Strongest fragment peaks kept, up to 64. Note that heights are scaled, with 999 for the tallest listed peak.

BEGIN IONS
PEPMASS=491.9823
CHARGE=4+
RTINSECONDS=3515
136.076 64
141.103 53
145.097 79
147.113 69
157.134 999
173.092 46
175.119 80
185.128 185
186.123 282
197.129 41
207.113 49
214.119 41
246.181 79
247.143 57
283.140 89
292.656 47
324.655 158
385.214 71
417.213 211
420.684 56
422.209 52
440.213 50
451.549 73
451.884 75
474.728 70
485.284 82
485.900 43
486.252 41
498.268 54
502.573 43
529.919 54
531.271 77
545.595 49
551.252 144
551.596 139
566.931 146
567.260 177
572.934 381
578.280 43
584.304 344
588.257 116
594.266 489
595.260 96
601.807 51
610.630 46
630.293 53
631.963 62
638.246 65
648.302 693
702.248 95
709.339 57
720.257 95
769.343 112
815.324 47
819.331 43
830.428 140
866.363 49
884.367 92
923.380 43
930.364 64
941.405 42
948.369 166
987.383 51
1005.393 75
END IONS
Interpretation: AIEM[+15.9949]GRDDLDGKPEQM[+15.9949]K (prob. 99%)
Elemental formula: C79H133N23O31S2; Calculated monoisotopic mass: 1963.8979 Da; Share of listed intensity explained: 53%; Cleavages seen: 10 of 16; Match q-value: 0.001; Observed mass: 1963.900 Da; Stretches of unproven order: E3-D8, Q15-M16
Peak assignments: 157.134: a2; 648.302: y5; 594.266: y15^3+; 584.304: y5-64; 186.123: int. GK; 417.213: y7^2+; 185.128: b2; 324.655: y5^2+; 551.252: y4; 595.260: b11^2+; 531.271: y9^2+; 385.214: y7-64^2+; 474.728: y8^2+; 147.113: y1; 631.963: y16^3+; 630.293: y5-18; 422.209: y3; 292.656: y5-64^2+

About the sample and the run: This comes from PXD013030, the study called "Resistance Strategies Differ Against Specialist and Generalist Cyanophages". Sample conditions: organism: Synechococcus; treatment: cyanophage infection. The protein sample was treated with trypsin for digestion. For these measurements the instrument was Q Exactive and fragmentation was done by HCD.